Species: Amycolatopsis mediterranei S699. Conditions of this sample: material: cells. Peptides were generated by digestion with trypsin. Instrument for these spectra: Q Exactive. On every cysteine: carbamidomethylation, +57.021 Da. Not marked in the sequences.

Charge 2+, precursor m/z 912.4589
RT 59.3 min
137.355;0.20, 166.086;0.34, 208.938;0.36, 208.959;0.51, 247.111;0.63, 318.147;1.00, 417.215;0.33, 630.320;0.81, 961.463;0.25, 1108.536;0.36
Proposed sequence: VM(ox)AVIADFPAYPEWAK - 90%
PTMs: oxidation on M2 | Elemental formula: C87H126N18O23S | Precursor error: +3.8 ppm | Intensity explained: 71% | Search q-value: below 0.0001 | Protein match: Cyclase/dehydrase (RAM_12450, A0A9R0U7X6) | Location: 18-33 | Order not shown by the fragments: V1-M2, I5-D7, P9-Y11, P12-K16
Assignments:
- b2, 247.11
- b3, 318.15
- b4, 417.22
- y5, 630.32
- y8, 961.46
- y9, 1108.54